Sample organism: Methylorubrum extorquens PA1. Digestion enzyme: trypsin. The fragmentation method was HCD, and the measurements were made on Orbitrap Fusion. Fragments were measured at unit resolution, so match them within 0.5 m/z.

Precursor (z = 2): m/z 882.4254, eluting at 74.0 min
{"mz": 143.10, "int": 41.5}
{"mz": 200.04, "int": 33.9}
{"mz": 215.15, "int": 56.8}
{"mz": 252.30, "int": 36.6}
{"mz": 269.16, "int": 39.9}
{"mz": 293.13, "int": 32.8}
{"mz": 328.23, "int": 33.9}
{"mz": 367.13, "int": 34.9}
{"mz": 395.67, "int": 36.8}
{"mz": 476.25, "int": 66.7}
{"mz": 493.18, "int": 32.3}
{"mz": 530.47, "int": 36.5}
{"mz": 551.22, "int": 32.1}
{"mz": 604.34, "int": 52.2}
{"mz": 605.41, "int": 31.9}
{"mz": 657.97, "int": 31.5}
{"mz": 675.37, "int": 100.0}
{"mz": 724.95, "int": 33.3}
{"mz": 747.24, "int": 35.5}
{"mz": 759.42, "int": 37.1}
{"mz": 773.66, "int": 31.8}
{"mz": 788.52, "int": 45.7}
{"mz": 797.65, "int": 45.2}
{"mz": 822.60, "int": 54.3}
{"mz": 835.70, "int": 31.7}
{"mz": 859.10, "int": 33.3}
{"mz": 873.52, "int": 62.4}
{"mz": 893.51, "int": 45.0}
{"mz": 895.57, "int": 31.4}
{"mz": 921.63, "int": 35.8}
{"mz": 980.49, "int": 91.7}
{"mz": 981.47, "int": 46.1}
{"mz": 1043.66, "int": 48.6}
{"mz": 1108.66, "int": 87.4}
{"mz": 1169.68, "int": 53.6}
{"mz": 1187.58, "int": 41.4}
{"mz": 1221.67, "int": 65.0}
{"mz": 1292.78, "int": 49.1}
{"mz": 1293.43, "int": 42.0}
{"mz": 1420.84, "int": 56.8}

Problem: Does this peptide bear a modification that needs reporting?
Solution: No, there is none to report.

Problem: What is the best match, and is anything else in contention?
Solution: GSAGAQALQSAFAQWRD
Reliability: secure

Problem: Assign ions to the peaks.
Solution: 476.25 = y3, 604.34 = y4, 675.37 = y5, 822.60 = y6, 873.52 = precursor-H2O^2+, 893.51 = y7, 980.49 = y8, 981.47 = y8 iso1, 1108.66 = y9, 1221.67 = y10, 1292.78 = y11, 1420.84 = y12

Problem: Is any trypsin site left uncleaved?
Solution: Missed sites: 1, after R16.

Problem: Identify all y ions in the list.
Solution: y3, y4, y5, y6, y7, y8, y9, y10, y11 and y12.